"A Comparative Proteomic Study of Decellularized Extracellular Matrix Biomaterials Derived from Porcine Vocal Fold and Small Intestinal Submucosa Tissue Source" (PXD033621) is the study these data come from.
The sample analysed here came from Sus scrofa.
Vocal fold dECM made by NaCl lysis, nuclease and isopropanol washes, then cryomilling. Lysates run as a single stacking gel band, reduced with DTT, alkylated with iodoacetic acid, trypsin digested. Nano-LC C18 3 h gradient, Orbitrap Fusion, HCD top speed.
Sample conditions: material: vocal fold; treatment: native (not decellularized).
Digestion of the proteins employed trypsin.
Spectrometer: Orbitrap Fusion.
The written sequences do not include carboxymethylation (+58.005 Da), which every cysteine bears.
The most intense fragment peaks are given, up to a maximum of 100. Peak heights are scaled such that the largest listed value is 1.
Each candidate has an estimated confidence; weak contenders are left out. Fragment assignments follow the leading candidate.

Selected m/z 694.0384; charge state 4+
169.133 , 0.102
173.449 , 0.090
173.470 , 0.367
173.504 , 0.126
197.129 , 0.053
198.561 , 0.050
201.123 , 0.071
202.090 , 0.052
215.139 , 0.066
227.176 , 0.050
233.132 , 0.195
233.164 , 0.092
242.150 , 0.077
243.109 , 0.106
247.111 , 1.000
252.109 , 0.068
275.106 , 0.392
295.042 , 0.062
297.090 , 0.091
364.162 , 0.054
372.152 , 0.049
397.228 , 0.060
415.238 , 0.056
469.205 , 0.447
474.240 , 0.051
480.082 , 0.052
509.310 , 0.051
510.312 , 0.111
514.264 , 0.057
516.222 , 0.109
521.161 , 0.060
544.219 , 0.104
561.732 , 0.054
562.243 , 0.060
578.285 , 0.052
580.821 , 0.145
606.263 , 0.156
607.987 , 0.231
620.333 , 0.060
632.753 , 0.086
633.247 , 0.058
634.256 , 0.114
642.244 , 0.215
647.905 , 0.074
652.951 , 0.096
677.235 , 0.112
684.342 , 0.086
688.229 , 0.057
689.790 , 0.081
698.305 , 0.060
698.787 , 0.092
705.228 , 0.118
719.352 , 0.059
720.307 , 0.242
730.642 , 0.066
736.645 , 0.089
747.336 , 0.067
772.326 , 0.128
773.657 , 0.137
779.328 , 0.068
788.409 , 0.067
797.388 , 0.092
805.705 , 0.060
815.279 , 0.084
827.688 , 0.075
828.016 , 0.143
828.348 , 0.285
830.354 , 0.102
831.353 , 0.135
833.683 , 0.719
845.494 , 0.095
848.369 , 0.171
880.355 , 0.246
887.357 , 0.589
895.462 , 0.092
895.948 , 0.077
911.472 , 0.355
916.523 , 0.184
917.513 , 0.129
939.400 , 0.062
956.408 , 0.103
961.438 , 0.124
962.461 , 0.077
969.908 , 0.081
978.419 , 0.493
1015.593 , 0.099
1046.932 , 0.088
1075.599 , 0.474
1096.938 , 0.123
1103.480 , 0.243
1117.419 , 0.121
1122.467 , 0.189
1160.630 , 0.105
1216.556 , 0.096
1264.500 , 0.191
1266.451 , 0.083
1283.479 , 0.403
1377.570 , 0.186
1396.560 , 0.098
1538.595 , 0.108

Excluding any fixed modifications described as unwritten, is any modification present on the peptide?
No modifications to list.

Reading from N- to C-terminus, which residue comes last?
That is serine (S).

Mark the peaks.
243.109 y2 +HS, 372.152 y3 +E, 469.205 y4 +P, 606.263 y5 +H, 720.307 y6 +N, 848.369 y7 +Q, 961.438 y8 +L, 1122.467 y9 +C, 561.732 y9^2, 1283.479 y10 +C, 642.244 y10^2, 1396.560 y11 +I, 698.787 y11^2, 772.326 y12^2 +F, 880.355 y14^2 +SE, 978.419 y16^2 +PV, 698.305 y17^3 +H, 779.328 y19^3 +EN, 833.683 y20^3 +Y, 887.357 y21^3 +C, 275.106 b2 +IC, 1377.570 b11, 830.354 y7-H2O, 1266.451 y10-NH3, 969.908 y16-NH3^2, 247.111 a2, 689.790 p-NH3^4, 169.133 int PV-CO, 197.129 int PV, 242.150 int LQ, 252.109 int NH, 364.162 int HPE, 544.219 int YENH

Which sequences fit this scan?
#1 ICYENHPVSEFICCLQNHPEHS - near certain, 99%

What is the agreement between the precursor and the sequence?
That is an error of -0.3 ppm, since the calculated m/z is 694.0386.

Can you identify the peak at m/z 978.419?
Ion y16^2 is the peak at m/z 978.419: the last 16 residues (PVSEFICCLQNHPEHS), charge 2+.